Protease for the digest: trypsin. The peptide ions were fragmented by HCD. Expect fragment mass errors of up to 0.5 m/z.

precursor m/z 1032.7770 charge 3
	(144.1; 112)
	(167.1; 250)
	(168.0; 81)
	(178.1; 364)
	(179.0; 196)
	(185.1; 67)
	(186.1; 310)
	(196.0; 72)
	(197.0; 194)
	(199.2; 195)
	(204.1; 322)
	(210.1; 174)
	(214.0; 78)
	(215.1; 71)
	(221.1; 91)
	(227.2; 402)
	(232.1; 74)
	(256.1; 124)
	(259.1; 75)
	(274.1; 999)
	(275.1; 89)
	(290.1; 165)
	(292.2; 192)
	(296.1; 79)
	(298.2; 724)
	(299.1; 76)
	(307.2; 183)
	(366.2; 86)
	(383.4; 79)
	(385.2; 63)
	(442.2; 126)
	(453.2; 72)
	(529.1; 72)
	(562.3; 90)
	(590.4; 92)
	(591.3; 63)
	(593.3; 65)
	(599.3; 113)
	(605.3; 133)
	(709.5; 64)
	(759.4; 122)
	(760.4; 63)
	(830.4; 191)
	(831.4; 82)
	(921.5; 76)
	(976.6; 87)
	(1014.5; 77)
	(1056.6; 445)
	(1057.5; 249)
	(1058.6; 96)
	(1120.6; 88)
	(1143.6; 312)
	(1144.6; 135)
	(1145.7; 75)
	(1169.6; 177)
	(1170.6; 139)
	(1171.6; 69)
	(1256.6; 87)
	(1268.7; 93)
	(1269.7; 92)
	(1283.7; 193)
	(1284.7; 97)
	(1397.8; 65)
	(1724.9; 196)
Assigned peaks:
| m/z | ion |
|---|---|
| 307.2 | y(2) +C[Carbamidomethyl]K |
| 599.3 | y(4) +YE |
| 759.4 | y(5) +C[Carbamidomethyl] |
| 830.4 | y(6) +A |
| 1056.6 | y(8) +PE |
| 529.1 | y(8)++ |
| 1143.6 | y(9) +S |
| 1256.6 | y(10) +L |
| 186.1 | b(2) +KG |
| 590.4 | b(5) +QYL |
| 1268.7 | b(11) |
| 1397.8 | b(12) +E |
| 1169.6 | b(10) or b(21)++ |
| 760.4 | y(5) M+1 |
| 831.4 | y(6) M+1 |
| 1057.5 | y(8) M+1 |
| 1144.6 | y(9) M+1 |
| 1269.7 | b(11) M+1 |
Ranking:
1) KGQYLSM[Oxidation]DTEVEEENALSPEAC[Carbamidomethyl]YEC[Carbamidomethyl]K (0.90)
Molecular formula: C128H198N32O51S3; Theoretical neutral mass: 3095.3046 Da; Precursor error: +1.5 ppm; Intensity explained: 28%; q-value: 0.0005; Measured neutral mass: 3095.309 Da; Peptide ends: one end was not made by the enzyme